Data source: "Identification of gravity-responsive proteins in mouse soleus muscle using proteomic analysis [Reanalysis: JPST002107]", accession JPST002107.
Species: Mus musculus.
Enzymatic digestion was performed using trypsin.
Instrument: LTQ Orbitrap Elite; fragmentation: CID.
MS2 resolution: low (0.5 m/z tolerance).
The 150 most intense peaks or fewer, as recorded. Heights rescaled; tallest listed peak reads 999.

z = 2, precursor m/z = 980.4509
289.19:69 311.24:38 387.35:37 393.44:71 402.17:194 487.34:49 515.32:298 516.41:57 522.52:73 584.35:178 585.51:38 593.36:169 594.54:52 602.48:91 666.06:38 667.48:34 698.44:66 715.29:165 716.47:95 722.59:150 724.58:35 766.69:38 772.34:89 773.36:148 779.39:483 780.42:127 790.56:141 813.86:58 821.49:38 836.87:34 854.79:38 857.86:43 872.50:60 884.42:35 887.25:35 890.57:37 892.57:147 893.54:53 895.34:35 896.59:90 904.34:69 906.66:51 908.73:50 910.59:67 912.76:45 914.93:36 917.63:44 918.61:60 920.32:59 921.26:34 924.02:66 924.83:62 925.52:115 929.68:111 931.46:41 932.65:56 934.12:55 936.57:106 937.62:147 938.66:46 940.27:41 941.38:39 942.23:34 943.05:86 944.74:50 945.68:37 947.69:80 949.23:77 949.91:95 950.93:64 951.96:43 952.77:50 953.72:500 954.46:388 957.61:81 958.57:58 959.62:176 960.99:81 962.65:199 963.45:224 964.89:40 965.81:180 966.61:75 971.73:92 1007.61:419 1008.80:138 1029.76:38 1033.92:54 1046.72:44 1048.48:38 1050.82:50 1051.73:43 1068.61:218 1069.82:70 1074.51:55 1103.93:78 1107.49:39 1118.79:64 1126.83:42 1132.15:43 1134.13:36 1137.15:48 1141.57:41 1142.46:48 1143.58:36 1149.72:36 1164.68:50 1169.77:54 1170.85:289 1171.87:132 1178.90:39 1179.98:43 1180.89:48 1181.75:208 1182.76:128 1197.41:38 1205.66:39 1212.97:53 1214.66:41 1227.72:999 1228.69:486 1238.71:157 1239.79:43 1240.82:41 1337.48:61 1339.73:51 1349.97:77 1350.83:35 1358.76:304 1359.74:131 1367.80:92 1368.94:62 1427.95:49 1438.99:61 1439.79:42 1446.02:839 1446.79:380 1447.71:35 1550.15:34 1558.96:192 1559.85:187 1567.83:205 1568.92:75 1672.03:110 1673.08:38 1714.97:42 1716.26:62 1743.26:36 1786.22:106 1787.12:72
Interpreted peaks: 289.19 b2, 393.44 y3, 402.17 b3, 487.34 a4, 515.32 b4, 516.41 b4+i, 522.52 y4, 584.35 b5-18, 585.51 b5-18+i, 593.36 y5, 594.54 y5+i, 602.48 b5, 722.59 y6, 772.34 b7-18, 779.39 y7, 780.42 y7+i, 790.56 b7, 892.57 y8, 893.54 y8+i, 953.72 b8, 971.73 prec-18^2, 1007.61 y9, 1008.80 y9+i, 1068.61 b9, 1170.85 y10, 1171.87 y10+i, 1181.75 b10, 1182.76 b10+i, 1227.72 y11, 1228.69 y11+i, 1238.71 b11, 1239.79 b11+i, 1358.76 y12, 1359.74 y12+i, 1367.80 b12, 1368.94 b12+i, 1446.02 y13, 1558.96 y14, 1559.85 y14+i, 1567.83 b14, 1568.92 b14+i, 1672.03 y15, 1673.08 y15+i, 1714.97 b15
Assignment: [+57.0215]-AC[+57.0215]LISMGYDLGEAEFAR [strong, 85%]
PTMs: carbamidomethylation on the N-terminus and carbamidomethylation on C2
Chemical formula: C84H130N22O28S2
Precursor mass error: +0.3 ppm
From protein: Alpha-actinin-2 (Actn2, Q9JI91)
Residues: 780-796
Species: Mus musculus
Measured neutral mass: 1958.887 Da
Residues whose order the peaks leave open: A1-C2, A16-R17